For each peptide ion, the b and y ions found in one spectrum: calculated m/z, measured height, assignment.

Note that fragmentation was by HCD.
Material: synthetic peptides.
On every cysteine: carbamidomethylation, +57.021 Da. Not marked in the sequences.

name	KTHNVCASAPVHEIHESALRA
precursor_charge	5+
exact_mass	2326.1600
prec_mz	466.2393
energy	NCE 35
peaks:
581.802; 100 (y10++)
679.862; 76 (y12++)
517.309; 65 (y5+)
646.352; 43 (y6+)
453.577; 41 (y12+++)
430.277; 30 (y4+)
783.411; 30 (y7+)
392.209; 28 (y7++)
758.897; 23 (y14++)
241.130; 21 (b4++)
388.204; 21 (y10+++)
631.336; 21 (y11++)
896.495; 21 (y8+)
485.232; 19 (b9++)
359.240; 18 (y3+)
513.272; 15 (y9++)
1025.537; 15 (y9+)
290.664; 13 (b5++)
367.209; 13 (b3+)
583.293; 13 (b11++)
715.381; 13 (y13++)
246.156; 12 (y2+)
481.252; 12 (b4+)
448.751; 11 (y8++)
449.714; 11 (b8++)
406.198; 10 (b7++)
477.256; 10 (y13+++)
506.267; 10 (y14+++)
580.320; 10 (b5+)
370.679; 9 (b6++)
794.416; 8 (y15++)
529.946; 7 (y15+++)
1162.596; 6 (y10+)
421.226; 5 (y11+++)
184.108; 4 (b3++)
533.759; 3 (b10++)
215.642; 2 (y4++)
230.150; 2 (b2+)
434.884; 2 (b12+++)
969.457; 2 (b9+)

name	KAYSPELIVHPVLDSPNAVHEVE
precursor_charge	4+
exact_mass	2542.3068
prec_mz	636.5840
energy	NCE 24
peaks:
148.060; 100 (y1+)
825.448; 88 (b15++)
447.719; 65 (y8++)
799.425; 58 (b22+++)
781.932; 46 (b14++)
766.402; 42 (b21+++)
612.299; 19 (y5+)
683.336; 17 (y6+)
797.379; 17 (y7+)
667.877; 12 (b12++)
724.419; 10 (b13++)
930.996; 10 (b17++)
450.235; 8 (b4+)
491.235; 8 (y9++)
513.230; 8 (y4+)
569.816; 8 (b10++)
623.335; 8 (y17+++)
676.330; 8 (b6+)
550.635; 6 (b15+++)
894.432; 6 (y8+)
247.129; 4 (y2+)
363.203; 4 (b3+)
644.679; 4 (b18+++)
723.388; 4 (b20+++)
805.745; 4 (y22+++)
338.669; 2 (b6++)
342.172; 2 (y6++)

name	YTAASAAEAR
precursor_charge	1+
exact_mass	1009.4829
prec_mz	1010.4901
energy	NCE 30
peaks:
246.156; 100 (y2+)
175.119; 64 (y1+)
565.262; 17 (b6+)
517.273; 12 (y5+)
407.193; 11 (b4+)
336.155; 10 (b3+)
446.236; 10 (y4+)
494.225; 9 (b5+)
765.341; 9 (b8+)
636.299; 7 (b7+)
675.342; 6 (y7+)
746.379; 6 (y8+)
375.199; 5 (y3+)
265.118; 4 (b2+)

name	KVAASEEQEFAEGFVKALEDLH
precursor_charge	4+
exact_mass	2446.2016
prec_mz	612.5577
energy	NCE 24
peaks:
738.380; 100 (y13++)
664.846; 70 (y12++)
802.901; 61 (y14++)
629.327; 41 (y11++)
586.320; 28 (b6+)
564.806; 27 (y10++)
715.362; 27 (b7+)
156.077; 20 (y1+)
486.735; 20 (b9++)
370.245; 15 (b4+)
422.214; 15 (b8++)
843.421; 15 (b8+)
972.463; 15 (b9+)
492.589; 14 (y13+++)
358.185; 11 (b7++)
578.290; 11 (y15+++)
866.931; 11 (y15++)
560.269; 9 (b10++)
299.208; 8 (b3+)
457.277; 8 (b5+)
697.352; 8 (y6+)
349.179; 7 (y6++)
269.161; 5 (y2+)
228.171; 4 (b2+)
443.566; 4 (y12+++)
513.230; 4 (y4+)
626.314; 4 (y5+)
762.354; 4 (b14++)
931.452; 4 (y16++)
293.663; 3 (b6++)
462.761; 3 (y8++)
536.295; 3 (y9++)

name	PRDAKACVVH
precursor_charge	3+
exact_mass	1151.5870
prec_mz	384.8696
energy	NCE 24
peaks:
156.077; 100 (y1+)
392.710; 73 (y7++)
369.188; 72 (b3+)
585.281; 36 (y5+)
320.182; 30 (b6++)
499.266; 30 (b9++)
514.244; 29 (y4+)
284.664; 28 (b5++)
449.732; 28 (b8++)
568.320; 24 (b5+)
440.225; 20 (b4+)
255.145; 19 (y2+)
293.144; 17 (y5++)
450.224; 16 (y8++)
354.214; 15 (y3+)
400.198; 10 (b7++)
254.161; 9 (b2+)
357.192; 7 (y6++)
257.626; 6 (y4++)
639.357; 4 (b6+)
185.098; 2 (b3++)

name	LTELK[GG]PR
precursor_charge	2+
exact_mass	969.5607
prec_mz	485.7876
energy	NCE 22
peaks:
756.436; 100 (y5+)
272.172; 47 (y2+)
215.139; 43 (b2+)
514.310; 39 (y3+)
429.246; 37 (y6++)
627.394; 37 (y4+)
699.404; 32 (b5+)
857.484; 29 (y6+)
378.722; 18 (y5++)
344.182; 15 (b3+)
175.119; 2 (y1+)
314.200; 2 (y4++)

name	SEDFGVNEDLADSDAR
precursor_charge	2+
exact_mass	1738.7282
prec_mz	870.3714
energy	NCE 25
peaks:
1105.476; 100 (y10+)
1261.566; 49 (y12+)
862.390; 37 (y8+)
332.109; 35 (b3+)
634.279; 32 (y6+)
1106.464; 30 (b10+)
991.433; 24 (y9+)
563.242; 21 (y5+)
635.267; 21 (b6+)
747.363; 17 (y7+)
1204.544; 17 (y11+)
448.215; 15 (y4+)
536.199; 15 (b5+)
704.821; 15 (y13++)
246.156; 14 (y2+)
217.082; 11 (b2+)
762.334; 8 (y14++)
1408.634; 7 (y13+)
479.177; 6 (b4+)
878.353; 6 (b8+)
1523.661; 5 (y14+)
175.119; 4 (y1+)
361.183; 4 (y3+)
749.310; 3 (b7+)
993.380; 3 (b9+)
553.241; 2 (y10++)
1177.501; 2 (b11+)

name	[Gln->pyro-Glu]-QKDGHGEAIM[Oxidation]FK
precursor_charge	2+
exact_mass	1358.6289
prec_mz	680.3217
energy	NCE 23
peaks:
549.242; 100 (b5+)
811.402; 85 (y7+)
294.181; 47 (y2+)
560.758; 45 (y10++)
441.217; 37 (y3+)
625.338; 33 (y5+)
919.427; 33 (b9+)
1066.462; 28 (b10+)
147.113; 27 (y1+)
503.245; 25 (y9++)
607.269; 25 (b11++)
355.161; 20 (b3+)
1213.531; 19 (b11+)
606.263; 16 (b6+)
474.734; 15 (y8++)
554.301; 15 (y4+)
754.380; 15 (y6+)
1005.482; 14 (y9+)
948.461; 12 (y8+)
412.183; 11 (b4+)
533.735; 11 (b10++)
240.134; 9 (b2+)

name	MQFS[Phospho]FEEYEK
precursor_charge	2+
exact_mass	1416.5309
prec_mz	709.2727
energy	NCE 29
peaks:
260.106; 100 (b2+)
1011.371; 26 (y7+)
439.219; 25 (y3+)
147.113; 24 (y1+)
844.372; 22 (y6+)
697.304; 20 (y5+)
568.261; 19 (y4+)
1158.439; 16 (y8+)
407.175; 11 (b3+)
643.753; 11 (y9++)
276.155; 10 (y2+)

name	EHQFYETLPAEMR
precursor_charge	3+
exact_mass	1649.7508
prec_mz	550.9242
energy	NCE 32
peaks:
603.292; 100 (y5+)
302.150; 37 (y5++)
306.159; 13 (y2+)
506.239; 13 (y4+)
395.167; 11 (b3+)
542.236; 10 (b4+)
705.299; 9 (b5+)
935.389; 9 (b7+)
834.342; 8 (b6+)
267.109; 6 (b2+)
435.202; 6 (y3+)
175.119; 4 (y1+)
716.376; 4 (y6+)
468.198; 1 (b7++)
946.466; 1 (y8+)

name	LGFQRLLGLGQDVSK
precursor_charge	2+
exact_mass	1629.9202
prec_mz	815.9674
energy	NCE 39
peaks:
147.113; 100 (y1+)
234.145; 100 (y2+)
1298.722; 84 (b12+)
885.531; 44 (b8+)
602.341; 38 (b5+)
998.615; 27 (b9+)
333.213; 22 (y3+)
715.425; 22 (b6+)
828.509; 21 (b7+)
171.113; 20 (b2+)
448.240; 16 (y4+)
1055.636; 16 (b10+)
633.320; 13 (y6+)

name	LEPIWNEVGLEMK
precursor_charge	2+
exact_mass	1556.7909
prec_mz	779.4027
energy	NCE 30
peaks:
658.339; 100 (y11++)
1105.535; 63 (y9+)
1315.672; 25 (y11+)
919.455; 22 (y8+)
243.134; 16 (b2+)
577.301; 13 (y5+)
676.370; 10 (y6+)
278.153; 8 (y2+)
1218.619; 8 (y10+)
805.412; 7 (y7+)
340.187; 5 (b3+)
1038.526; 5 (b9+)
147.113; 4 (y1+)
407.196; 4 (y3+)
453.271; 2 (b4+)
520.280; 2 (y4+)
553.271; 2 (y9++)
639.350; 2 (b5+)
722.861; 2 (y12++)
609.813; 1 (y10++)

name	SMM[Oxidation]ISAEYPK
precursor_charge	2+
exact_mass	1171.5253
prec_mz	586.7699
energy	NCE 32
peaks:
694.341; 100 (y6+)
244.166; 92 (y2+)
807.425; 61 (y7+)
366.115; 43 (b3+)
219.080; 36 (b2+)
407.229; 29 (y3+)
954.460; 28 (y8+)
147.113; 21 (y1+)
607.309; 18 (y5+)
536.271; 9 (y4+)
477.734; 6 (y8++)
479.199; 5 (b4+)
543.254; 4 (y9++)
566.231; 2 (b5+)

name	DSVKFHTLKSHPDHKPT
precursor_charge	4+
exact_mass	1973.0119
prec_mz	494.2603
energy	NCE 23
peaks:
347.680; 100 (y6++)
640.841; 60 (b11++)
586.641; 27 (b15+++)
498.256; 22 (b13+++)
217.118; 20 (y2+)
558.302; 18 (y14+++)
591.325; 18 (y15+++)
420.895; 15 (y11+++)
464.748; 15 (b8++)
580.315; 15 (y10++)
203.066; 10 (b2+)
357.682; 10 (b6++)
482.272; 10 (y4+)
408.206; 8 (b7++)
515.604; 8 (y13+++)
523.773; 8 (y9++)
630.838; 8 (y11++)
345.213; 5 (y3+)
427.563; 5 (b11+++)
714.357; 5 (b6+)
466.581; 2 (y12+++)
543.943; 2 (b14+++)